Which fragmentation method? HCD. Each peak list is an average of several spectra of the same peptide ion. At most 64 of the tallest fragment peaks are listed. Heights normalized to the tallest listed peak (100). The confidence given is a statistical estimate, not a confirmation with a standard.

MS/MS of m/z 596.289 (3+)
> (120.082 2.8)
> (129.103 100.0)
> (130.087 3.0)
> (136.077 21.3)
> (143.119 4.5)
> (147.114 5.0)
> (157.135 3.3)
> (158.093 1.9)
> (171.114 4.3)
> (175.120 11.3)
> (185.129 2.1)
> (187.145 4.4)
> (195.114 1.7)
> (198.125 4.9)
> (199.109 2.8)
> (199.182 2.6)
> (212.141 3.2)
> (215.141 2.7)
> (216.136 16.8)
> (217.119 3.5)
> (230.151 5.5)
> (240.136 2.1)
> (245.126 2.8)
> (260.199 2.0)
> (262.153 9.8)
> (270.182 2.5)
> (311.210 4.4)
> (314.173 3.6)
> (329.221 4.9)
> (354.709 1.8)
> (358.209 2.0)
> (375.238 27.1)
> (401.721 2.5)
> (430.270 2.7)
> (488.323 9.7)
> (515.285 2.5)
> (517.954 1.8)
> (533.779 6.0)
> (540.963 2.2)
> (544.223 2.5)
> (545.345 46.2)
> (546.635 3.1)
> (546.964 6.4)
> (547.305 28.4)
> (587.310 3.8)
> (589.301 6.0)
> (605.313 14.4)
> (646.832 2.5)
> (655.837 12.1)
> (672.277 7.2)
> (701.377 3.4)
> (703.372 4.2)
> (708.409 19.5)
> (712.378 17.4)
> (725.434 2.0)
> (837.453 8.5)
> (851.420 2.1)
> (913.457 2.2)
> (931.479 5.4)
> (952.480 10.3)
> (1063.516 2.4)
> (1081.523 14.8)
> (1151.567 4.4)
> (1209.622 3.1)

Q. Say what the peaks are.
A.
* 175.120 = y1
* 262.153 = y2
* 375.238 = y3
* 488.323 = y4
* 545.345 = y5
* 708.409 = y6
* 354.709 = y6^2
* 837.453 = y7
* 952.480 = y8
* 1081.523 = y9
* 1209.622 = y10
* 605.313 = y10^2
* 655.837 = y11^2
* 712.378 = y12^2
* 158.093 = y1-17
* 245.126 = y2-17
* 358.209 = y3-17
* 1063.516 = y9-18
* 646.832 = y11-18^2
* 703.372 = y12-18^2
* 143.119 = internal-GI-28
* 171.114 = internal-GI
* 187.145 = internal-LT-28
* 212.141 = internal-TK-18
* 215.141 = internal-LT
* 230.151 = internal-TK
* 136.077 = imm. Y

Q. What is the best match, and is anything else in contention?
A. M[+15.9949]SELTKEDEYGIISR
Estimated probability: 99%

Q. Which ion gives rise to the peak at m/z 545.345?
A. m/z 545.345: y5, the last 5 residues (GIISR), charge 1+.

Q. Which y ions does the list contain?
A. y1, y2, y3, y4, y5, y6, y7, y8, y9, y10, y11 and y12.